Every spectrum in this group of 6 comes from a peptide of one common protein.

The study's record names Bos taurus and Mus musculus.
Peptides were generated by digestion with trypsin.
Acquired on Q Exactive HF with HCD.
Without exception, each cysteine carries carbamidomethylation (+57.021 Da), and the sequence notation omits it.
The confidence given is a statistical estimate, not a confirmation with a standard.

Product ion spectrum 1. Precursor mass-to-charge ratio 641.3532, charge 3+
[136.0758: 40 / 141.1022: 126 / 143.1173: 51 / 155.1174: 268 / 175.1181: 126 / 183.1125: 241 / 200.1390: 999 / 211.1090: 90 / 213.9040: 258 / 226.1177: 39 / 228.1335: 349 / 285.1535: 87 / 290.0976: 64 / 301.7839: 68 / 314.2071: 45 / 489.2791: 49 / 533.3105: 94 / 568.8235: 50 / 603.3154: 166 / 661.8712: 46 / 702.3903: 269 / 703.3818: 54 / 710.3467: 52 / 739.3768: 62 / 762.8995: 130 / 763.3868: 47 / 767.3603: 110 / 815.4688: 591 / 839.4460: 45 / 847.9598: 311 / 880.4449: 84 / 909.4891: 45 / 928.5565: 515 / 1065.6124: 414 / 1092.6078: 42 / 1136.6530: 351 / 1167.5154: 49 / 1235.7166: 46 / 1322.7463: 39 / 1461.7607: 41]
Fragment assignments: 175.1181 [y1 +R], 489.2791 [y4 +SQV], 603.3154 [y5 +N], 702.3903 [y6 +V], 815.4688 [y7 +L], 928.5565 [y8 +L], 1065.6124 [y9 +H], 533.3105 [y9^2+], 1136.6530 [y10 +A], 568.8235 [y10^2+], 1235.7166 [y11 +V], 1322.7463 [y12 +S], 661.8712 [y12^2+], 762.8995 [y14^2+ +SD], 847.9598 [y16^2+ +GL], 228.1335 [b2 +NI], 285.1535 [b3 +G], 839.4460 [y16-17^2+], 211.1090 [b2-17], 200.1390 [a2], 290.0976 [internal SDS]
Call: NIGLSDSVAHLLVNSQVR 0.99

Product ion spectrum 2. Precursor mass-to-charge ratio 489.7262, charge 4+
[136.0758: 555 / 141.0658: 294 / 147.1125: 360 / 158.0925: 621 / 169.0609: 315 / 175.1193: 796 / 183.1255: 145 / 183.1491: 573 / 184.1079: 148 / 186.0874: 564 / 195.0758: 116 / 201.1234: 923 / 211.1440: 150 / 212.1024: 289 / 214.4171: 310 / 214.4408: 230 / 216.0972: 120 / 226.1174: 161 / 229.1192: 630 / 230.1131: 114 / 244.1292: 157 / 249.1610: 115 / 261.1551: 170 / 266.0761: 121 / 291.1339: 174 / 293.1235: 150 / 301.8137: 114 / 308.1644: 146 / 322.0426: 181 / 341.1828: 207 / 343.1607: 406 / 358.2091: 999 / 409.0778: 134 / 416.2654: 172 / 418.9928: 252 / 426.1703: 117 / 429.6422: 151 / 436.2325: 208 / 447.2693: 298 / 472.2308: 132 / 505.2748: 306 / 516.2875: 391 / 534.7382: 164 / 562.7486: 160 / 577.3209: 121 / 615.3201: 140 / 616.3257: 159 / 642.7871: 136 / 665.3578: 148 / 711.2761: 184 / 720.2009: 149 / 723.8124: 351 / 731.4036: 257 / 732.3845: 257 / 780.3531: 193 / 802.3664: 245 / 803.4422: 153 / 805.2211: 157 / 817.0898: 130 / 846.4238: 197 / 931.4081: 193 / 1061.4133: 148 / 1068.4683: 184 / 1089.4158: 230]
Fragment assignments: 147.1125 [y1 +K], 261.1551 [y2 +N], 358.2091 [y3 +P], 505.2748 [y4 +F], 802.3664 [y6 +CH], 931.4081 [y7 +E], 1068.4683 [y8 +H], 534.7382 [y8^2+], 723.8124 [y11^2+ +YSQ], 780.3531 [y12^2+ +L], 186.0874 [b2 +NA], 244.1292 [y2-17], 341.1828 [y3-17], 169.0609 [b2-17], 158.0925 [a2], 136.0758 [imm(Y)]
Call: NANPLYSQHECHFPNK 0.99

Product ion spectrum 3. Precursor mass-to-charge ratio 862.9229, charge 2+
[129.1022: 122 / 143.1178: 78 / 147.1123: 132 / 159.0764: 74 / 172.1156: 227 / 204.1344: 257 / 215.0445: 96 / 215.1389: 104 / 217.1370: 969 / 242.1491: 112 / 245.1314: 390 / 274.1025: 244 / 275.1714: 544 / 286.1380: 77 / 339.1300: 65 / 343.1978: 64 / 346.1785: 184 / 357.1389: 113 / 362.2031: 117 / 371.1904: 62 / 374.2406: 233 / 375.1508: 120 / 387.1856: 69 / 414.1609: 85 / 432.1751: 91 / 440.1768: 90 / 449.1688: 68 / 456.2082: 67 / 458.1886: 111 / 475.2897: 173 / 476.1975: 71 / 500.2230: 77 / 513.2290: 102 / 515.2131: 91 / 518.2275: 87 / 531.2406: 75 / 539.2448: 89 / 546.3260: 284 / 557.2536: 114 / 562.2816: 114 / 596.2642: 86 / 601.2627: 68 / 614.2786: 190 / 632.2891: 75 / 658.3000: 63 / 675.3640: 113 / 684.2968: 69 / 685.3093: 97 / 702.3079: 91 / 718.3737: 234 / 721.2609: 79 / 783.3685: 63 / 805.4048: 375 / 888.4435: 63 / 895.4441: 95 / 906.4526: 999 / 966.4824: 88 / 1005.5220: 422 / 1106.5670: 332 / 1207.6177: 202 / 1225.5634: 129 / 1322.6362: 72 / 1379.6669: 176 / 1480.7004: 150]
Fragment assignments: 147.1123 [y1 +K], 204.1344 [y2 +G], 275.1714 [y3 +A], 374.2406 [y4 +V], 475.2897 [y5 +T], 546.3260 [y6 +A], 718.3737 [y8 +GD], 805.4048 [y9 +S], 906.4526 [y10 +T], 1005.5220 [y11 +V], 1106.5670 [y12 +T], 1207.6177 [y13 +T], 1322.6362 [y14 +D], 1379.6669 [y15 +G], 1480.7004 [y16 +T], 245.1314 [b2 +ML], 346.1785 [b3 +T], 518.2275 [b5 +GD], 129.1022 [y1-18], 888.4435 [y10-18], 500.2230 [b5-18], 601.2627 [b6-18], 702.3079 [b7-18], 217.1370 [a2], 159.0764 [internal TG], 215.1389 [internal LT], 274.1025 [internal TGD], 343.1978 [internal ATVA], 375.1508 [internal TGDT], 387.1856 [internal LTGD]
Call: MLTGDTTVTSGDATVAGK 0.99

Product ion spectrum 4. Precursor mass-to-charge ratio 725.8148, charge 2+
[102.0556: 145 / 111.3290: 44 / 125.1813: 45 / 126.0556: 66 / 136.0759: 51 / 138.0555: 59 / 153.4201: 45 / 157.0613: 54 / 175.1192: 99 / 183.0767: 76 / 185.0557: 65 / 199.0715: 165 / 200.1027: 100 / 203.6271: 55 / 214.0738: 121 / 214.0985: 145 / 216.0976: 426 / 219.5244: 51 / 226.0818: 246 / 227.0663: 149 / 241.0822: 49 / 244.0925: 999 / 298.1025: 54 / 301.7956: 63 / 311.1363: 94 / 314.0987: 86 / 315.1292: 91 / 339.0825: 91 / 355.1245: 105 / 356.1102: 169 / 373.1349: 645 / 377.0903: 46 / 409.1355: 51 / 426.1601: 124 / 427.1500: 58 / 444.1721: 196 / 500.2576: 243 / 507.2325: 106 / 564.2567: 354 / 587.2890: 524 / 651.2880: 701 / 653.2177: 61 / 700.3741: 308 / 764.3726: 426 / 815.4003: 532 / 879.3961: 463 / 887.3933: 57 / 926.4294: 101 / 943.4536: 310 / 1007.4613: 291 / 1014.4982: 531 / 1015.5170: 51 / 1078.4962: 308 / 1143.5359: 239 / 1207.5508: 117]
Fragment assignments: 175.1192 [y1 +R], 507.2325 [y4 +GM(ox)Q], 564.2567 [y5 +G], 651.2880 [y6 +S], 764.3726 [y7 +L], 879.3961 [y8 +D], 1007.4613 [y9 +Q], 1078.4962 [y10 +A], 244.0925 [b2 +NE], 373.1349 [b3 +E], 444.1721 [b4 +A], 500.2576 [y5-64], 587.2890 [y6-64], 700.3741 [y7-64], 815.4003 [y8-64], 943.4536 [y9-64], 1014.4982 [y10-64], 1143.5359 [y11-64], 226.0818 [b2-18], 227.0663 [b2-17], 355.1245 [b3-18], 356.1102 [b3-17], 426.1601 [b4-18], 427.1500 [b4-17], 216.0976 [a2], 200.1027 [internal AQ], 315.1292 [internal AQD], 102.0556 [imm(E)]
Call: NEEAQDLSGGM(ox)QR 0.99

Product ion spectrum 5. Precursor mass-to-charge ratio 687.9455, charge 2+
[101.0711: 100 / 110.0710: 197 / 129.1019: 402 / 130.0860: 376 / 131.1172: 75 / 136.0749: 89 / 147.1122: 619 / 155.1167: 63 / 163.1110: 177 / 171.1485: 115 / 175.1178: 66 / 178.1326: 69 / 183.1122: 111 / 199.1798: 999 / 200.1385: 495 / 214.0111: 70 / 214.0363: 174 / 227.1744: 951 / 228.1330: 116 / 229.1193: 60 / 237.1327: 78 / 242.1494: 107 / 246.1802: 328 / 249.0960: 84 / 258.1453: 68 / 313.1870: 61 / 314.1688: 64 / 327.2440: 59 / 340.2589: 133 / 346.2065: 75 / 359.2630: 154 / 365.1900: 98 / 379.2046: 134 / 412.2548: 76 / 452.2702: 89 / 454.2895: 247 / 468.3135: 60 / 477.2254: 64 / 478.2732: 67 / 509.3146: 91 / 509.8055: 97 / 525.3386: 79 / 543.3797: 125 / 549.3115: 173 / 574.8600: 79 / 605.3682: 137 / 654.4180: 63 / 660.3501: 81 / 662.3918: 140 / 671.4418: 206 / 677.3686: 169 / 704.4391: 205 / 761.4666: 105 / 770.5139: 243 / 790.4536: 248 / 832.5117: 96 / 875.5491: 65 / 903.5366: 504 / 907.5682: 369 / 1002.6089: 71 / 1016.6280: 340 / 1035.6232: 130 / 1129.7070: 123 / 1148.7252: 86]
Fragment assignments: 147.1122 [y1 +K], 246.1802 [y2 +V], 359.2630 [y3 +L], 543.3797 [y5 +AL], 671.4418 [y6 +Q], 770.5139 [y7 +V], 907.5682 [y8 +H], 454.2895 [y8^2+], 1035.6232 [y9 +Q], 1148.7252 [y10 +L], 574.8600 [y10^2+], 227.1744 [b2 +LI], 340.2589 [b3 +L], 468.3135 [b4 +Q], 605.3682 [b5 +H], 704.4391 [b6 +V], 832.5117 [b7 +Q], 903.5366 [b8 +A], 452.2702 [b8^2+], 1016.6280 [b9 +L], 1129.7070 [b10 +L], 129.1019 [y1-18], 130.0860 [y1-17], 654.4180 [y6-17], 509.8055 [y9-17^2+], 199.1798 [a2], 200.1385 [internal VQ-28], 228.1330 [internal VQ], 237.1327 [internal HV], 242.1494 [internal LQ], 313.1870 [internal QAL], 365.1900 [internal QHV], 379.2046 [internal LQH], 412.2548 [internal VQAL], 478.2732 [internal LQHV], 101.0711 [imm(Q)], 110.0710 [imm(H)]
Call: LILQHVQALLVK 0.99

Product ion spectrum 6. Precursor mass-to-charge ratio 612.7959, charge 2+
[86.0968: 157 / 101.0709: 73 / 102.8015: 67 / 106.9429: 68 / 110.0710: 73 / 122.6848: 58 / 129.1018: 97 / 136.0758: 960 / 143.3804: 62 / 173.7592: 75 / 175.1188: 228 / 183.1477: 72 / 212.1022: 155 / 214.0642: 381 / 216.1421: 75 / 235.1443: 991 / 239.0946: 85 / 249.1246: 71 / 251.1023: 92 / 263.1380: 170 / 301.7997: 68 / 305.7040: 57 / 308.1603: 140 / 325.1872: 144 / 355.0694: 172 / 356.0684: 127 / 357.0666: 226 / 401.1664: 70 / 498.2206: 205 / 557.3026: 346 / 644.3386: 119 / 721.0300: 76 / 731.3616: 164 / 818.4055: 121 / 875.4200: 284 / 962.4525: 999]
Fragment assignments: 175.1188 [y1 +R], 557.3026 [y5], 644.3386 [y6 +S], 731.3616 [y7 +S], 818.4055 [y8 +S], 875.4200 [y9 +G], 962.4525 [y10 +S], 263.1380 [b2 +VY], 235.1443 [a2], 251.1023 [internal YS], 136.0758 [imm(Y)]
Call: VYSGSSSPAVDR 0.99

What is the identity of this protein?
Retinal-specific phospholipid-transporting ATPase ABCA4 (Abca4, O35600, Mus musculus).